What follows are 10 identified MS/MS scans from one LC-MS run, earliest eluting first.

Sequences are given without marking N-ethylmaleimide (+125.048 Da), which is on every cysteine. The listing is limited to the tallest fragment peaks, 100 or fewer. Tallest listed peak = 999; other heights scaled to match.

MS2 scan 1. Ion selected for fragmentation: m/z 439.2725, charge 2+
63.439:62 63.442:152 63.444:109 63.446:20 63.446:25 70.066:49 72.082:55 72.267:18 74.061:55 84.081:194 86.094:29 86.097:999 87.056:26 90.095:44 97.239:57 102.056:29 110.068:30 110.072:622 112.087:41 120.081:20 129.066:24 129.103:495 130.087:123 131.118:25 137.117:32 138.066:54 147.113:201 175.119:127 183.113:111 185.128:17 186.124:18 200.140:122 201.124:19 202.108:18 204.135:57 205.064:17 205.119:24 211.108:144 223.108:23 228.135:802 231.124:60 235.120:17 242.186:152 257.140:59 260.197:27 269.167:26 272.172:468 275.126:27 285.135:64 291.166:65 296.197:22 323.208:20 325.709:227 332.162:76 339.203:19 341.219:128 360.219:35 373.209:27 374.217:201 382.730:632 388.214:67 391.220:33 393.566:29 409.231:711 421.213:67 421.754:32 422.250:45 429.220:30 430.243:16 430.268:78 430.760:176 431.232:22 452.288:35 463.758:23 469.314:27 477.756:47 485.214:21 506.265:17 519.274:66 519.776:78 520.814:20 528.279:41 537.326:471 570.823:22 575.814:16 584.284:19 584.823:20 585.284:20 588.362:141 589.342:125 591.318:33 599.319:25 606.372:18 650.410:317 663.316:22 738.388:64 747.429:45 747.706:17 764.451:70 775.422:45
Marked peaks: y1 = 175.119, y2 = 272.172, y3 = 409.231, y4 = 537.326, y4++ = 269.167, y5 = 650.410, y5++ = 325.709, y6 = 764.451, y6++ = 382.730, b2 = 228.135, b3 = 341.219, b4 = 469.314, b5 = 606.372, y3-H2O = 391.220, y6-NH3 = 747.429, y6-NH3++ = 374.217, b2-NH3 = 211.108, b3-H2O = 323.208, b4-NH3 = 452.288, b5-H2O = 588.362, b5-NH3 = 589.342, a2 = 200.140, prec-H2O++ = 430.268, prec-NH3++ = 430.760, internal-HP = 235.120, internal-LK = 242.186, imm. P = 70.066, imm. K-NH3 = 84.081, imm. L/I = 86.097, imm. N = 87.056, imm. H = 110.072, imm. R-NH3 = 112.087
Putative peptide: LNLKHPR (99%)
Calculated monoisotopic mass: 876.5294 Da | Stretches of unproven order: none

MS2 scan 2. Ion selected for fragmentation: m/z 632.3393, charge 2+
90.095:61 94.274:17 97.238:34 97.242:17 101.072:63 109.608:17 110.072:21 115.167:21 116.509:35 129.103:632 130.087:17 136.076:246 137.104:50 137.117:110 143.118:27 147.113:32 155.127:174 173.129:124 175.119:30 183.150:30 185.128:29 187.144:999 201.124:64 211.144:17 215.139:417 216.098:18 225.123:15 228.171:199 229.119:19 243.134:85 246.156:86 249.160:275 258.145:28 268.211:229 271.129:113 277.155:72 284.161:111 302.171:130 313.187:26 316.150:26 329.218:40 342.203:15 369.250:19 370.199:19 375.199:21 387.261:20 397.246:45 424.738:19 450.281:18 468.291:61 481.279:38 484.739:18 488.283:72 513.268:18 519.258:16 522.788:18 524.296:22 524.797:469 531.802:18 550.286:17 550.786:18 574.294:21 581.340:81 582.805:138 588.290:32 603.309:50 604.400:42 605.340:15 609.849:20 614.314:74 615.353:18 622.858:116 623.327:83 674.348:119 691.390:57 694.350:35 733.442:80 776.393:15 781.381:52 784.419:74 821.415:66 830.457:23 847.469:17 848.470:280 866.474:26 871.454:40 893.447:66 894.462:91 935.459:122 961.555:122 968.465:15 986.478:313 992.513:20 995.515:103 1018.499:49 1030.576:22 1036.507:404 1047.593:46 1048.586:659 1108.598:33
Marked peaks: y1 = 175.119, y2 = 246.156, y3 = 375.199, y4 = 488.283, y5 = 603.309, y6 = 674.348, y7 = 821.415, y8 = 935.459, y9 = 1036.507, y10++ = 582.805, b2 = 228.171, b3 = 329.218, b7 = 776.393, y9-H2O = 1018.499, y10-NH3++ = 574.294, b2-NH3 = 211.144
Putative peptide: VKTNFADIEAR (99%)
Calculated monoisotopic mass: 1262.6619 Da | Organism: Drosophila melanogaster | Stretches of unproven order: none

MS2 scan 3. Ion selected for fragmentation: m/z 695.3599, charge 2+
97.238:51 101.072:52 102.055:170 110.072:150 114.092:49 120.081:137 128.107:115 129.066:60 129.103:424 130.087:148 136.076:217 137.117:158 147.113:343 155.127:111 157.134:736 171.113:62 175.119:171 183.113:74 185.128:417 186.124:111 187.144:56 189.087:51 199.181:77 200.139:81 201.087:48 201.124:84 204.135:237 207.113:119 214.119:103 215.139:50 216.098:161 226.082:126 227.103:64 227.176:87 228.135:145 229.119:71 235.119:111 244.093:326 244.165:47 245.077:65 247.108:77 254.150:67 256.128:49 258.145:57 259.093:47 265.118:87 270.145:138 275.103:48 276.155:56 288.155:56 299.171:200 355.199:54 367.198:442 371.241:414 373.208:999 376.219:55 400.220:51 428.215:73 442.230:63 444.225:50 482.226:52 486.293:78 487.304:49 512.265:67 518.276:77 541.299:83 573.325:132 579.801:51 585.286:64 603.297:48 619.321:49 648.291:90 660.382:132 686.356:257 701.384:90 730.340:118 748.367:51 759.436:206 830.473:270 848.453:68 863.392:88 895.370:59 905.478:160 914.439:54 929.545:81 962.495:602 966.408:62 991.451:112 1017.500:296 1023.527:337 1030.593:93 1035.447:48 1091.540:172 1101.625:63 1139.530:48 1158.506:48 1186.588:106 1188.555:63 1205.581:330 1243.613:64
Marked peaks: y1 = 147.113, y2 = 204.135, y3 = 367.198, y4 = 482.226, y6 = 730.340, b5 = 660.382, b8 = 1023.527, b8++ = 512.265, b9 = 1186.588, b10 = 1243.613, y1-H2O = 129.103, y1-NH3 = 130.087, y2-H2O = 186.124, b9-NH3++ = 585.286, prec-H2O++ = 686.356, imm. F = 120.081, imm. Y = 136.076
Putative peptide: RFKLDTFDYGK (90%)
Calculated monoisotopic mass: 1388.7089 Da | Organism: Drosophila melanogaster | Stretches of unproven order: R1-D5, T6-F7

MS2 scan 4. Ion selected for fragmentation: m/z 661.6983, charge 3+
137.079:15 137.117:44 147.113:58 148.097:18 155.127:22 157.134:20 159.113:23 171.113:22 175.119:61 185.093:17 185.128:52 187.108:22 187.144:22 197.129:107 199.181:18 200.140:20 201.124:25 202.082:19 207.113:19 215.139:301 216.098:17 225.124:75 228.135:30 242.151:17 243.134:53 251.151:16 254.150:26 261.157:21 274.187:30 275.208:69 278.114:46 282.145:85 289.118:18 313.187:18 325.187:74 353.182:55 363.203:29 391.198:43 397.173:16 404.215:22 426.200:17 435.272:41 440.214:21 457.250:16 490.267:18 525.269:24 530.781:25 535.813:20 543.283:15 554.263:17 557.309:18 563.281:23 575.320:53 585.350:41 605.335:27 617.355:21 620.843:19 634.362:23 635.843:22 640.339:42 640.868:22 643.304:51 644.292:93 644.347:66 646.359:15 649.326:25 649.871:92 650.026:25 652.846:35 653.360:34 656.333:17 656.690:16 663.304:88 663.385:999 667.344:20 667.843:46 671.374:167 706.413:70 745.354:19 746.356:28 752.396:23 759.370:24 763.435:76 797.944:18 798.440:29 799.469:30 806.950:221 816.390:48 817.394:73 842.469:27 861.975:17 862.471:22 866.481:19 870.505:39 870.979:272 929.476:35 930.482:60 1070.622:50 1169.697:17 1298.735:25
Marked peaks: y1 = 147.113, y2 = 275.208, y6 = 671.374, y7 = 799.469, y8 = 870.505, y10 = 1070.622, y10++ = 535.813, y11 = 1169.697, y11++ = 585.350, y12 = 1298.735, y12++ = 649.871, y13++ = 706.413, y14++ = 763.435, y15++ = 806.950, y16++ = 842.469, y17++ = 870.979, b2 = 243.134, y3-NH3++ = 187.108, y6-H2O = 653.360, y12-H2O++ = 640.868, y15-H2O++ = 797.944, y15-NH3++ = 798.440, y17-H2O++ = 861.975, y17-NH3++ = 862.471, b2-H2O = 225.124, b3-H2O = 282.145, b4-H2O = 353.182, b5-H2O = 440.214, b6-H2O = 554.263, b7-H2O = 667.344, a2 = 215.139, internal-GAS = 216.098, internal-IGA = 242.151, internal-PPSD = 397.173, internal-PPSDK = 525.269
Putative peptide: EIGASNIEVSLAKPPSDKK (99%)
Calculated monoisotopic mass: 1982.0684 Da | Stretches of unproven order: E1-I2, S10-L11, P14-D17

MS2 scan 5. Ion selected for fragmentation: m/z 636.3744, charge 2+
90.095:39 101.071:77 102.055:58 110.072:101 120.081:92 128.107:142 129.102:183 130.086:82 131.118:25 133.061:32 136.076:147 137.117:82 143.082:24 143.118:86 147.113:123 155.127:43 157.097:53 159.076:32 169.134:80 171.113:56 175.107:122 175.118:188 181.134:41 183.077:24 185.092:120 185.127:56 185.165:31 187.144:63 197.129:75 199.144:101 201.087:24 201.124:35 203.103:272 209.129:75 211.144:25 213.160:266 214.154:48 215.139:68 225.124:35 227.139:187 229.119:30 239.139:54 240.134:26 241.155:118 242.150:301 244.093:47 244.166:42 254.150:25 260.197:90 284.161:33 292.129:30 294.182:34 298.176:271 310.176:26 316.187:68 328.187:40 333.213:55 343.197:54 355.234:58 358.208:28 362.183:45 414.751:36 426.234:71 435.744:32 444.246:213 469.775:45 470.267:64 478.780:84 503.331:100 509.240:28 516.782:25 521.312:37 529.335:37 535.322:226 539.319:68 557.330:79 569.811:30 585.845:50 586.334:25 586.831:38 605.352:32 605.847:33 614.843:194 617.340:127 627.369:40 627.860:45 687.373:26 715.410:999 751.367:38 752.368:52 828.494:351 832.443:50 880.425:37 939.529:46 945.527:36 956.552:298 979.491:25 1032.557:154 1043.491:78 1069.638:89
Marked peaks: y1 = 175.118, y4 = 503.331, y6 = 715.410, y6++ = 358.208, y7 = 828.494, y7++ = 414.751, y8 = 956.552, y8++ = 478.780, y9 = 1069.638, y9++ = 535.322, y10++ = 585.845, b2 = 203.103, b3 = 316.187, b4 = 444.246, b5 = 557.330, y8-NH3 = 939.529, y8-H2O++ = 469.775, y8-NH3++ = 470.267, b2-H2O = 185.092, b3-H2O = 298.176, b4-H2O = 426.234, b5-H2O = 539.319, a2 = 175.107, a5 = 529.335, prec-H2O++ = 627.369, prec-NH3++ = 627.860, internal-TI-CO = 187.144, internal-TI-H2O = 197.129, internal-SL = 201.124, internal-LP = 211.144, internal-IQ-CO = 214.154, internal-TI = 215.139, internal-IQ = 242.150, internal-TIQ = 343.197, internal-IQL = 355.234, imm. Q = 101.071
Putative peptide: TTIQLPDSLKR (99%)
Calculated monoisotopic mass: 1270.7245 Da | Organism: Drosophila melanogaster | Stretches of unproven order: P6-D7, S8-K10

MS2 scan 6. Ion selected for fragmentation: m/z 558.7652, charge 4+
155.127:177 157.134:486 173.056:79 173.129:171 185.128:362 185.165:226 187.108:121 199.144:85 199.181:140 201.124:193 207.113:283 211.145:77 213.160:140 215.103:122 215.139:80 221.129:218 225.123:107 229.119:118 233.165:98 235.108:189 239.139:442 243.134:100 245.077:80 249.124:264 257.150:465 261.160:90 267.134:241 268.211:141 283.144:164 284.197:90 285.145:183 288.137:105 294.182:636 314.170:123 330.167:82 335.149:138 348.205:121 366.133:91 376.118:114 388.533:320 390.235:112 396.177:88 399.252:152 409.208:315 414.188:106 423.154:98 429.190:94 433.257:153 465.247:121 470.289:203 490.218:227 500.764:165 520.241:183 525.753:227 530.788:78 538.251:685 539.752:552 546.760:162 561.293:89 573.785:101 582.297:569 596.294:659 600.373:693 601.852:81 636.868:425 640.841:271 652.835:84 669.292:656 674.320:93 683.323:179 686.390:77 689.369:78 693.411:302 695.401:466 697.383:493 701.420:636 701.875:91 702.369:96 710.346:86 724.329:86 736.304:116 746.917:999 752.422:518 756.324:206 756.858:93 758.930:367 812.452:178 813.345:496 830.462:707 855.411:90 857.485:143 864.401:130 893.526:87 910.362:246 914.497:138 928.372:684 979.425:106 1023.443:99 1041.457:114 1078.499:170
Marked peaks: y2 = 294.182, y3 = 409.208, y4 = 538.251, y5 = 669.292, y5++ = 335.149, y6 = 756.324, y7 = 813.345, y8 = 928.372, y9 = 1041.457, b2 = 235.108, b4 = 429.190, b7 = 736.304, b8 = 864.401, b9 = 979.425, b9++ = 490.218, b10 = 1078.499, b10++ = 539.752, b11++ = 596.294, b12++ = 652.835, b13++ = 710.346, y4-H2O = 520.241, y8-H2O = 910.362, y9-H2O = 1023.443, a2 = 207.113, internal-MED = 376.118
Putative peptide: YAGHGSYKDVIIDGSMEDFK (99%)
Calculated monoisotopic mass: 2231.0205 Da | Stretches of unproven order: Y1-A2, G3-H4, G5-Y7, F19-K20

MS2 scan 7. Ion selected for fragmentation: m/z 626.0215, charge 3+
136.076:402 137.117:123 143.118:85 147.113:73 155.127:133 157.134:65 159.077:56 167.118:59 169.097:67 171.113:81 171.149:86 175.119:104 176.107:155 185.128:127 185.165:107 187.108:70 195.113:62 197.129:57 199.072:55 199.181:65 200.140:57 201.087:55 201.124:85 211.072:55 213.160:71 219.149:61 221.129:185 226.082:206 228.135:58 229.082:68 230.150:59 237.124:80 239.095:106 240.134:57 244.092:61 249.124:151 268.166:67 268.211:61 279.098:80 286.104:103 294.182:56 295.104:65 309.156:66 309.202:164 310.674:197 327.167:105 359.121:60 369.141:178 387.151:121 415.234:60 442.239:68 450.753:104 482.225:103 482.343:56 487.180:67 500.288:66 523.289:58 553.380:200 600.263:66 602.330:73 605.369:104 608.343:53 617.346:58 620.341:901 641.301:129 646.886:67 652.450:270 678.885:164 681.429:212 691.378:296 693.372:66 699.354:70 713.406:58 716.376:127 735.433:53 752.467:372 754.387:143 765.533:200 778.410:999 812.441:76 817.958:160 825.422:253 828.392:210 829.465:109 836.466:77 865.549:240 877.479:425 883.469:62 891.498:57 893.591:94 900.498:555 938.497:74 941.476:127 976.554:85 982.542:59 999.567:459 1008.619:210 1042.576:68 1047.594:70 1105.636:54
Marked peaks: y1 = 147.113, y2 = 294.182, y4 = 523.289, y5 = 620.341, y5++ = 310.674, y6 = 691.378, y7 = 778.410, y8 = 877.479, y9 = 976.554, y10 = 1047.594, b2 = 230.150, b6 = 716.376, b7 = 829.465, b7++ = 415.234, b8 = 900.498, b8++ = 450.753, b9 = 999.567, b9++ = 500.288, y5-H2O = 602.330, b6-NH3 = 699.354, b7-NH3 = 812.441, b8-NH3 = 883.469, b8-NH3++ = 442.239, b9-NH3 = 982.542, internal-PTQ-H2O = 309.156, internal-PTQ = 327.167
Putative peptide: TKLQNMLAVVSAPTQFK (99%)
Calculated monoisotopic mass: 1875.0288 Da | Stretches of unproven order: T1-K2, L3-M6, T14-Q15

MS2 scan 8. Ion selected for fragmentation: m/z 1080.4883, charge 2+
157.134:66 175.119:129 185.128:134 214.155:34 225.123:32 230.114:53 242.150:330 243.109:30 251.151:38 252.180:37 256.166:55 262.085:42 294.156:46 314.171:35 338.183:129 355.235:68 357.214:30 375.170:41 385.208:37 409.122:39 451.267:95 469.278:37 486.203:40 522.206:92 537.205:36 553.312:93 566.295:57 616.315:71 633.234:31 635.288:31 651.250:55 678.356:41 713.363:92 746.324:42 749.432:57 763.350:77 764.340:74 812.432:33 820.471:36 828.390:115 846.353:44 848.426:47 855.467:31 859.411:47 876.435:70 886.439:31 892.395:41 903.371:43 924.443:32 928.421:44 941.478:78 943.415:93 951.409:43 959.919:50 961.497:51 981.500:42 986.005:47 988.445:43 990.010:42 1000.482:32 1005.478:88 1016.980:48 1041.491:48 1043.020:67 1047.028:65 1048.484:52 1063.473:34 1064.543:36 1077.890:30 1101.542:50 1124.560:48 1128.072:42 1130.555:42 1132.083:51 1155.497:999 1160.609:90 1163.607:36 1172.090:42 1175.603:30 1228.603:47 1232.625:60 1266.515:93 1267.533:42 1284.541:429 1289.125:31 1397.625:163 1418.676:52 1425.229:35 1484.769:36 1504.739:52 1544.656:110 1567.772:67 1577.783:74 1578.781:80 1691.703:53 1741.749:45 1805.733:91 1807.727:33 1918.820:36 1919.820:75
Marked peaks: y1 = 175.119, y2 = 338.183, y3 = 451.267, y4 = 566.295, y5 = 713.363, y6 = 828.390, y7 = 943.415, y9 = 1155.497, y10 = 1284.541, y11 = 1397.625, y12 = 1544.656, y13 = 1691.703, y13++ = 846.353, y14 = 1805.733, y14++ = 903.371, y15 = 1918.820, y15++ = 959.919, b2 = 242.150, b3 = 355.235, b4 = 469.278, b5 = 616.315, b6 = 763.350, b7 = 876.435, b8 = 1005.478, y14-CH4SO = 1741.749, y15-NH3++ = 951.409, b2-NH3 = 225.123, b6-NH3 = 746.324, b7-CH4SO = 812.432, b7-NH3 = 859.411, b8-CH4SO = 941.478, b8-NH3 = 988.445, a2 = 214.155, prec-CH4SO++ = 1048.484, internal-NM[Oxidation] = 262.085, internal-INM[Oxidation] = 375.170, internal-NM[Oxidation]M[Oxidation] = 409.122, internal-INM[Oxidation]M[Oxidation] = 522.206, internal-M[Oxidation]M[Oxidation]IE = 537.205, y15 isotope = 1919.820
Putative peptide: IQINM[Oxidation]M[Oxidation]IEPDDDFDIYR (99%)
Calculated monoisotopic mass: 2158.9551 Da | Organism: Drosophila melanogaster | Stretches of unproven order: I1-Q2, P9-D10

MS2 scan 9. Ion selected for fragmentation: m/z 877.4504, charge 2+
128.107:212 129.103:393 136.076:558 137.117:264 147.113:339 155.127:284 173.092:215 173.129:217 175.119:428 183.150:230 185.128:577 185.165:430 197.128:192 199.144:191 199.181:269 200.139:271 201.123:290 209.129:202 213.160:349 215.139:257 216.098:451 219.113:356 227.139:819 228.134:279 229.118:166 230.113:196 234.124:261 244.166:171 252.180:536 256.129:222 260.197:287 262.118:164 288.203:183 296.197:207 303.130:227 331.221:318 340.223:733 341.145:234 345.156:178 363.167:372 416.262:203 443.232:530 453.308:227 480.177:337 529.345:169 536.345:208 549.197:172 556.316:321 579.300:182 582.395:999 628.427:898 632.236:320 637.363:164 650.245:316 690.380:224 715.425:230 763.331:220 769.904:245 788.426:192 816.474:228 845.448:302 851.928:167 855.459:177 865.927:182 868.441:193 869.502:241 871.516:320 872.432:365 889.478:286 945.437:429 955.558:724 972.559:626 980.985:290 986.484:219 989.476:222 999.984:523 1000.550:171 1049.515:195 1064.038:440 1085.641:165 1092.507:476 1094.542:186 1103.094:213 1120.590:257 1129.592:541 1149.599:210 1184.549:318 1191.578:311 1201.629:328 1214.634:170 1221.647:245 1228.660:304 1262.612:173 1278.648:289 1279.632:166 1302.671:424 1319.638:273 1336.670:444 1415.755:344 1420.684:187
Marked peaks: y1 = 147.113, y2 = 260.197, y4 = 536.345, y6 = 788.426, y7 = 889.478, y9 = 1149.599, y10 = 1278.648, y12++ = 769.904, b2 = 216.098, b3 = 363.167, y1-H2O = 129.103, b3-H2O = 345.156, prec-CH4SO++ = 845.448, prec-H2O++ = 868.441, imm. Y = 136.076
Putative peptide: NTFLEM[Oxidation]ITDHYIIK (90%)
Calculated monoisotopic mass: 1752.8757 Da | Organism: Drosophila melanogaster | Stretches of unproven order: N1-T2, M6-I7, D9-H10, Y11-I12

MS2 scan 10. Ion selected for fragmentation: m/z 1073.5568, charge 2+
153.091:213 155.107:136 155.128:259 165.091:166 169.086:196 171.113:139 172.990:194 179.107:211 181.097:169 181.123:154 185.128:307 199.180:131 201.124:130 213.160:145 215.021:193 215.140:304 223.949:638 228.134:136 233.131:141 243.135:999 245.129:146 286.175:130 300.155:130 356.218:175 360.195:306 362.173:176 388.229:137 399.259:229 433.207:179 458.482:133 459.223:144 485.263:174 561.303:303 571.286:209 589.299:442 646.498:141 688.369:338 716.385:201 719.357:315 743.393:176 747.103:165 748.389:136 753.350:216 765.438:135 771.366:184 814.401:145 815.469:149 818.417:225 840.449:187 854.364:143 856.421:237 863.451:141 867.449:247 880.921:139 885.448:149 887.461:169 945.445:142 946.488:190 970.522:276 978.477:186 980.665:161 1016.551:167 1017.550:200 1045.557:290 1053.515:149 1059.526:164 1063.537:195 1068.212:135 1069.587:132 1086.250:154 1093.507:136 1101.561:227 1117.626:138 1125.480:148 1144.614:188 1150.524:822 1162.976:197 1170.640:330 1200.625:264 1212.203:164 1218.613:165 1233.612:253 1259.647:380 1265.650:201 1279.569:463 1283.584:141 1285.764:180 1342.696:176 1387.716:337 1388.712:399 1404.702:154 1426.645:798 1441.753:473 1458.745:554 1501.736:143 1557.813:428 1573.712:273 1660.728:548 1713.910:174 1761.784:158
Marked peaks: y7 = 719.357, y8 = 818.417, y9 = 946.488, y10 = 1045.557, y11 = 1144.614, y12 = 1259.647, y13 = 1387.716, y14 = 1458.745, y15 = 1557.813, y17 = 1713.910, b3 = 362.173, b4 = 433.207, b6 = 589.299, b7 = 688.369, b9 = 887.461, b11 = 1101.561, b12 = 1200.625, b2-H2O = 181.097, b6-H2O = 571.286, a2 = 171.113, a6 = 561.303, internal-AGV = 228.134, y13 isotope = 1388.712
Putative peptide: TPYAGVVAQDVVQVDSEAAVK (99%)
Calculated monoisotopic mass: 2145.0954 Da | Stretches of unproven order: T1-Y3, G5-V6, D15-K21

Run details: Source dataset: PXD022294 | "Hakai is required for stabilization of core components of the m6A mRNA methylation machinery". This one is from Drosophila melanogaster. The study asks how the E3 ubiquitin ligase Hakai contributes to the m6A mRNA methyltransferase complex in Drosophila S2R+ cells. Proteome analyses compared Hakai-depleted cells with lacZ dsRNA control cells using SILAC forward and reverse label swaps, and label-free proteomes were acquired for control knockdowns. Proteolysis was carried out with trypsin. Fragment spectra were generated by HCD and measured on Q Exactive Plus.